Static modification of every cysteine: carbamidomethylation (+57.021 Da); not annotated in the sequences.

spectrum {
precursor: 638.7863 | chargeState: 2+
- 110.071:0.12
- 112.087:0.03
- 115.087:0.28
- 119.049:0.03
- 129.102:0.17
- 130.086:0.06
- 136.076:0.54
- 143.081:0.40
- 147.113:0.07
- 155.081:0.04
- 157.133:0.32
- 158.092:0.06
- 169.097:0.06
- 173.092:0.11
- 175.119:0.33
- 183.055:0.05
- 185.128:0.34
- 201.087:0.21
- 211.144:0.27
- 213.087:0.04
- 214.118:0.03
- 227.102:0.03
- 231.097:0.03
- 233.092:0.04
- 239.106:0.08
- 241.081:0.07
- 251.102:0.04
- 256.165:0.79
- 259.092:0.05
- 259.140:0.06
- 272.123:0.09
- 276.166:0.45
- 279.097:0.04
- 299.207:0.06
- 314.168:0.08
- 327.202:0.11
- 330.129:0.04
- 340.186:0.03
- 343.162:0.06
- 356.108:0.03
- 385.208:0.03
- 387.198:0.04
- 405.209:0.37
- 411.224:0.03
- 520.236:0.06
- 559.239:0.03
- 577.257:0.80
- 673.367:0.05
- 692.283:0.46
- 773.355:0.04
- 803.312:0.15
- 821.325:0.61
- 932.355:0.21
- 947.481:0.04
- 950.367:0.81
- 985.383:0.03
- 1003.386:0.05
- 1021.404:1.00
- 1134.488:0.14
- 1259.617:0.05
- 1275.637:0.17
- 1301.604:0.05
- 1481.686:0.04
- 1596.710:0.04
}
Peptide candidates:
1. AALAEEDGDETR	0.99
Mods: none
Chemical formula: C50H81N15O24
Monoisotopic mass: 1275.5579 Da
Matched intensity: 78%
Peaks accounted for: y9 = 1021.404 | y8 = 950.367 | y5 = 577.257 | b3 = 256.165 | y7 = 821.325 | y6 = 692.283 | y2 = 276.166 | b2 = 143.081 | y3 = 405.209 | int. AL = 185.128 | y1 = 175.119 | int. AL-CO = 157.133 | a2 = 115.087 | y8-H2O = 932.355 | int. AE = 201.087 | y7-H2O = 803.312 | y10 = 1134.488 | int. AE-CO = 173.092 | b4 = 327.202 | int. LAE = 314.168 | int. EE-H2O = 241.081 | y2-NH3 = 259.140 | a4 = 299.207 | y1-NH3 = 158.092 | y4 = 520.236 | y9-H2O = 1003.386 | int. EE = 259.092 | int. AEE = 330.129 | int. ET-H2O = 213.087 | y3-H2O = 387.198 | int. ET = 231.097 | int. ALAE = 385.208 | Imm-R-NH3 = 112.087

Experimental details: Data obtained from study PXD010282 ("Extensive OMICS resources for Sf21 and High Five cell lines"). The study's record names Spodoptera frugiperda and Trichoplusia ni. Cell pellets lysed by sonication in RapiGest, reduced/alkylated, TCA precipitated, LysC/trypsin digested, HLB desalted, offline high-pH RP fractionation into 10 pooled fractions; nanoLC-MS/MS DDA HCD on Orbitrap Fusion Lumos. Conditions of this sample: strain: Sf21; material: cells; extract: tryptic peptides, high pH reversed-phase prefractionated; method: MaxQuant Andromeda peak list, HCD FTMS. The peptides result from digestion with trypsin. Peaks come from MaxQuant's processed lists, in which most multiply charged fragments are given as 1+.